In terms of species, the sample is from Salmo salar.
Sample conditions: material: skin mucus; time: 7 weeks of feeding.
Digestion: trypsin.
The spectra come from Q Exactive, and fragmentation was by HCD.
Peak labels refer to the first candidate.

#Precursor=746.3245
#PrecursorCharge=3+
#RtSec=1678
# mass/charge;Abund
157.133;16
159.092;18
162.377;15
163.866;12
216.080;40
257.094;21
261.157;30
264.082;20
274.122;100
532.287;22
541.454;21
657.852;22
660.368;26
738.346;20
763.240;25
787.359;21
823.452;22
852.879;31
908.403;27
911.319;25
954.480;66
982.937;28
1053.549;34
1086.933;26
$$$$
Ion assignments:
mz,ion
261.16,y2+ +NK
532.29,y4+ +RD
660.37,y5+ +K
823.45,y6+ +Y
954.48,y7+ +M
1053.55,y8+ +V
852.88,y13++
274.12,b2+ +LC(cam)
908.40,y14-NH3++
Interpretation: LC(cam)MQDDC(cam)NFVMYKRDNK
ID confidence: high
Alternative assignments: none in contention
Modified residues: carbamidomethylation on C2 and carbamidomethylation on C7; Monoisotopic mass: 2235.9534 Da; Intensity explained: 52%; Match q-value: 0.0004; Organism: Salmo salar; Measured neutral mass: 2235.952 Da; Order taken from the database: L1-C2, M3-Q4, D5-F9, R14-D15, N16-K17